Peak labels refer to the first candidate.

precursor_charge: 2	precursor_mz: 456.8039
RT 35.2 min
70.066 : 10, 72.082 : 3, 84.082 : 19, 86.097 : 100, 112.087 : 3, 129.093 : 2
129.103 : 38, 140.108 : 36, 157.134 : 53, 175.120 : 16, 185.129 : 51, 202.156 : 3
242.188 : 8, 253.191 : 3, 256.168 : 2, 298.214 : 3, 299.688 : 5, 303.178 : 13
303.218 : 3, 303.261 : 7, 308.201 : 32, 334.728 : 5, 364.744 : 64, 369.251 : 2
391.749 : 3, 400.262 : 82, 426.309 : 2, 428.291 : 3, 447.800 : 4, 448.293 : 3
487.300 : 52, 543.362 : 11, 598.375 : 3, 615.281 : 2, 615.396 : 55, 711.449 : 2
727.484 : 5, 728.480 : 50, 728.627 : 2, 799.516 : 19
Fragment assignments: 175.120 y1 +R | 303.178 y2 +Q | 487.300 y3 +K[+56.0262] | 615.396 y4 +K | 308.201 y4^2 | 728.480 y5 +L | 364.744 y5^2 | 799.516 y6 +A | 400.262 y6^2 | 185.129 b2 +IA | 298.214 b3 +L | 426.309 b4 +K | 598.375 y4-NH3 | 299.688 y4-NH3^2 | 711.449 y5-NH3 | 391.749 y6-NH3^2 | 157.134 a2 | 447.800 p-H2O^2 | 448.293 p-NH3^2 | 242.188 internal LK | 84.082 imm. K-NH3 | 86.097 imm. L/I | 112.087 imm. R-NH3
Candidates:
  IALKK[+56.0262]QR [90%]
Mods: propionylation on K5 | Theoretical neutral mass: 911.5916 Da | Error: +1.8 ppm | Matched intensity: 82% | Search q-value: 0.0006 | Source protein: Small ribosomal subunit protein eS6 (RPS6, P62753) | Location: 192-198 | Protein's organism: Homo sapiens

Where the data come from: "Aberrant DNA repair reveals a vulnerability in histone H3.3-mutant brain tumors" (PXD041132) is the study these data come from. Organism: Homo sapiens. Sample conditions: strain: U2OS; material: cells (histone gel bands from total extract). Digestion enzyme: trypsin. Fragment spectra were generated by HCD and measured on Q Exactive HF.